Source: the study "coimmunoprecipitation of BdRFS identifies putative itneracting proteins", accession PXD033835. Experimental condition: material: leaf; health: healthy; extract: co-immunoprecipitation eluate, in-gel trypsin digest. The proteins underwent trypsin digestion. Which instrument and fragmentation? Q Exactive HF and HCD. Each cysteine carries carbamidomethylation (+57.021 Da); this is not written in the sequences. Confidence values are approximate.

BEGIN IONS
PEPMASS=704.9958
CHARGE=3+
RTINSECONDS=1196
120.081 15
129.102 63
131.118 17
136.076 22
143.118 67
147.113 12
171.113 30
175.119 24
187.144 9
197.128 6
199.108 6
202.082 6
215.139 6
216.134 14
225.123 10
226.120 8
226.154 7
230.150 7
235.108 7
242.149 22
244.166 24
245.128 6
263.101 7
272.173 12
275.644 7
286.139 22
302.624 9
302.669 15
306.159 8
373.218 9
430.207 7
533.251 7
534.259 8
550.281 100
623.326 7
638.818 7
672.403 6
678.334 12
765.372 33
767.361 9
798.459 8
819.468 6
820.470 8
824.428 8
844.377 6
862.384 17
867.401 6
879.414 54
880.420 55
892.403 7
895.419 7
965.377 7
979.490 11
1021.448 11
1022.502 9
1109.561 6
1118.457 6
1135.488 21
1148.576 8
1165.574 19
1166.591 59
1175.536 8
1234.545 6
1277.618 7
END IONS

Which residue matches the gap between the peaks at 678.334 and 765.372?
The gap is 87.038, which matches serine (S), residue mass 87.032.

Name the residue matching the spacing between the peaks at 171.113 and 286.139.
The two peaks differ by 115.026; this matches aspartate (D), residue mass 115.027.

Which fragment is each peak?
175.119 y1, 306.159 y2, 550.281 y4, 275.644 y4(2+), 678.334 y5, 765.372 y6, 879.414 y7, 171.113 b2, 286.139 b3, 534.259 b5, 892.403 b8, 1021.448 b9, 1135.488 b10, 533.251 y4-NH3, 862.384 y7-NH3, 1118.457 b10-NH3, 143.118 a2, 202.082 internal-NS, 226.120 internal-QP, 230.150 internal-TK, 235.108 internal-DF-CO, 245.128 internal-PF, 263.101 internal-DF, 120.081 imm F, 880.420 y7+i

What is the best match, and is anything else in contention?
GLDFTKDDENVNSQPFMR (confident, 99%)

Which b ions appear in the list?
b2, b3, b5, b8, b9 and b10.

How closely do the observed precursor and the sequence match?
Error +3.5 ppm vs. calculated m/z 704.9933.

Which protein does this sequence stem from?
Ribulose bisphosphate carboxylase large chain (rbcL, B3TN59), residues 196 to 213 (not unique: other genes encoding it, 3).